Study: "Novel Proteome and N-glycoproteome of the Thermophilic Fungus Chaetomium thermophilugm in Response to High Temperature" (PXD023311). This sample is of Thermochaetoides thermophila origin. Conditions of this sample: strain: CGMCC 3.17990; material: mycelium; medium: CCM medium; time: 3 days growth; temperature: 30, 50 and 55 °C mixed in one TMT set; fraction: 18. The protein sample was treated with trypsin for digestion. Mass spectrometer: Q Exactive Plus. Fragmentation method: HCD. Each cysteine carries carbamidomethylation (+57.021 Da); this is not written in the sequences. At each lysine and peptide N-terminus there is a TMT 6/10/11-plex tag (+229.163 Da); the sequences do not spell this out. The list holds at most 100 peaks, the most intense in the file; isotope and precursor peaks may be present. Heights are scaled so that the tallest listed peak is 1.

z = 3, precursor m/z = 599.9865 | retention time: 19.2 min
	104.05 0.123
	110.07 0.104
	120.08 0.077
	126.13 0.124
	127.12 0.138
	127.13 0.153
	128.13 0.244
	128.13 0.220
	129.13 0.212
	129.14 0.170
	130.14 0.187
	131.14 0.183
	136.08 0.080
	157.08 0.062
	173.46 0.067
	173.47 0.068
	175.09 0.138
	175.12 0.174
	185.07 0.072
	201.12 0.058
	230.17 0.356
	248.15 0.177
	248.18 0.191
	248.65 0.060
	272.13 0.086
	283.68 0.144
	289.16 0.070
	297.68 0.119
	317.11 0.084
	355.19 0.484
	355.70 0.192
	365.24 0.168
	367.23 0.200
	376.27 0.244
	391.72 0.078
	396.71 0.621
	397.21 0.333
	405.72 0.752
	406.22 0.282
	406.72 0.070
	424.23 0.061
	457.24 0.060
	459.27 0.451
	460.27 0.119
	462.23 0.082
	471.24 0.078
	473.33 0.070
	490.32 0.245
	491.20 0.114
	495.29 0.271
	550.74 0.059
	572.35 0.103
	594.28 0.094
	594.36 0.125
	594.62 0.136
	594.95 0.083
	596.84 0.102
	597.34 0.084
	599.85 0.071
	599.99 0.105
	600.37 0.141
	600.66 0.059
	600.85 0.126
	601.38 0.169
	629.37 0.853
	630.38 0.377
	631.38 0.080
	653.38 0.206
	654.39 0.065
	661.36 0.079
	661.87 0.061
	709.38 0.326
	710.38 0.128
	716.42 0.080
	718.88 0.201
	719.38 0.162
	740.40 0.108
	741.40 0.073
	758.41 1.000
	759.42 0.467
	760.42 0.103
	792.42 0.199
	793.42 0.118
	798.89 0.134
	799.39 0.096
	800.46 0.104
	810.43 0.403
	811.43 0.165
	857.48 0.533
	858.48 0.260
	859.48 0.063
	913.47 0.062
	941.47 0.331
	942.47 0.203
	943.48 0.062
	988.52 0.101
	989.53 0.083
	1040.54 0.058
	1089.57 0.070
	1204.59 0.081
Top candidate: HQVDTMVEGIGINR, 99%
PTMs: only the fixed ones
Theoretical neutral mass: 1796.9406 Da
Mass error: -1.6 ppm
Intensity explained: 74%
Protein match: Cysteine synthase 2 (CTHT_0060870, G0SF56)
Taxon: Chaetomium thermophilum
Measured neutral mass: 1796.938 Da
Marked peaks: 104.05 = imm(M); 110.07 = imm(H); 126.13 = reporter; 127.12 = reporter; 127.13 = reporter; 128.13 = reporter; 128.13 = reporter; 129.13 = reporter; 129.14 = reporter; 130.14 = reporter; 131.14 = reporter; 175.12 = y1+; 230.17 = tag ion; 248.15 = b2++; 248.65 = b2++ 13C; 272.13 = y2-NH3+; 289.16 = y2+; 297.68 = b3++; 355.19 = b4++; 355.70 = b4++ 13C; 367.23 = b1+; 396.71 = b5-H2O++; 397.21 = b5-H2O++ 13C; 405.72 = b5++; 406.22 = b5++ 13C; 406.72 = b5++ 13C2; 459.27 = y4+; 460.27 = y4+ 13C; 462.23 = b6-H2O++; 471.24 = b6++; 495.29 = b2+; 572.35 = y5+; 594.36 = b3+; 629.37 = y6+; 630.38 = y6+ 13C; 631.38 = y6+ 13C2; 709.38 = b4+; 710.38 = b4+ 13C; 740.40 = y7-H2O+; 758.41 = y7+; 759.42 = y7+ 13C; 760.42 = y7+ 13C2; 792.42 = b5-H2O+; 793.42 = b5-H2O+ 13C; 810.43 = b5+; 811.43 = b5+ 13C; 857.48 = y8+; 858.48 = y8+ 13C; 859.48 = y8+ 13C2; 913.47 = a6+; 941.47 = b6+; 942.47 = b6+ 13C; 943.48 = b6+ 13C2; 988.52 = y9+; 989.53 = y9+ 13C; 1040.54 = b7+; 1089.57 = y10+; 1204.59 = y11+